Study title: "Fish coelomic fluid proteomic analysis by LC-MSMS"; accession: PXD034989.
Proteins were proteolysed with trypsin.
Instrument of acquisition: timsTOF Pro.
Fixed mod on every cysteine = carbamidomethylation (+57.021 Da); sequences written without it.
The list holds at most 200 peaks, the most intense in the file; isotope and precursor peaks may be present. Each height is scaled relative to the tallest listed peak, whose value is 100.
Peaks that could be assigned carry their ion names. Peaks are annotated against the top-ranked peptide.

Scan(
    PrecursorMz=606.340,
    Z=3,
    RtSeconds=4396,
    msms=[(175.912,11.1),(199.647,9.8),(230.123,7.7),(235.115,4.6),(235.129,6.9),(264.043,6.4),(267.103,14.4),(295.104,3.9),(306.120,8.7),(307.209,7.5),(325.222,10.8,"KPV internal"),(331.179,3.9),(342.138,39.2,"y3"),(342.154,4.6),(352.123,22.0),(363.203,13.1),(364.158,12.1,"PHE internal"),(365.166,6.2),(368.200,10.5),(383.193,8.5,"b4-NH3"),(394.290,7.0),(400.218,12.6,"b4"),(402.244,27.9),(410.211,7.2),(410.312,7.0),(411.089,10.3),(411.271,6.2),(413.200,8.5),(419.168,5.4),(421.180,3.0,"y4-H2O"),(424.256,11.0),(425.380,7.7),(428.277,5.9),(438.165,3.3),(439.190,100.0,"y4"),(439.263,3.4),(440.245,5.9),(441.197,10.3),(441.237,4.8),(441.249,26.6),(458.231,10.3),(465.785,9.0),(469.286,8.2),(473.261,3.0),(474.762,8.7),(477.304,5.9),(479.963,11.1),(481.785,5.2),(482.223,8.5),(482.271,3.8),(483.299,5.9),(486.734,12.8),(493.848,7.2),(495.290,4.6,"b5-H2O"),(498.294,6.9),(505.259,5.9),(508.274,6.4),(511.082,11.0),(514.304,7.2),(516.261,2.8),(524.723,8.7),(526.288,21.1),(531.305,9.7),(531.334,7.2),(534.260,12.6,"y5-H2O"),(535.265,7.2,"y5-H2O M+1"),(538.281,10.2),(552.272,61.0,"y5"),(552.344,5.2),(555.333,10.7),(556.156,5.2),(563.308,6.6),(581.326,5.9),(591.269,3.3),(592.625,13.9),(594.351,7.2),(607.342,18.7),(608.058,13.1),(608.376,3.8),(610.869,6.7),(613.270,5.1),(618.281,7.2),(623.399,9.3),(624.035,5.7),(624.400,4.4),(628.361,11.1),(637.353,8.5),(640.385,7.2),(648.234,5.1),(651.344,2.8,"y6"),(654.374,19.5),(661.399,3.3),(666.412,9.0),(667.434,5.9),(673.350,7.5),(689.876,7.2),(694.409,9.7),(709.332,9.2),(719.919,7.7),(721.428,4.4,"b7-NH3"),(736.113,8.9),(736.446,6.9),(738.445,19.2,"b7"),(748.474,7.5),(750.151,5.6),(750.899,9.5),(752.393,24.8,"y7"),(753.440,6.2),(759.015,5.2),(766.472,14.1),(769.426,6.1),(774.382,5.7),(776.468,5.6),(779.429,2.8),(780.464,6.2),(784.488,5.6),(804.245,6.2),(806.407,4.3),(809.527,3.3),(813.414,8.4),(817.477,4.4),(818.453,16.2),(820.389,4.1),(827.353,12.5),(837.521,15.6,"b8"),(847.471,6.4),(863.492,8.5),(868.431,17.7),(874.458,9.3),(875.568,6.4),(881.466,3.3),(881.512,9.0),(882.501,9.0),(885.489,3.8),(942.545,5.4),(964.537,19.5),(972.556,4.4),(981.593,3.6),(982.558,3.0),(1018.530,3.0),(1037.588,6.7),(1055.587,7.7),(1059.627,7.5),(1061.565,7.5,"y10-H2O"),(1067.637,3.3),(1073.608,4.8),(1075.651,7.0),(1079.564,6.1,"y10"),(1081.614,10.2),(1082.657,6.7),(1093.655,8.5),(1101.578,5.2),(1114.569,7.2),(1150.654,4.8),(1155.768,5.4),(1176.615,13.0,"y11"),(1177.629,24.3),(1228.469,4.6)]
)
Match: AITNIKPVLDTVLPHEG
Match probability: 0.99
Chemical formula: C82H137N21O25
Theoretical neutral mass: 1816.0094 Da
Backbone bonds with an ion: 9 of 16
Order not shown by the fragments: A1-N4, I5-K6, L9-D10, H15-G17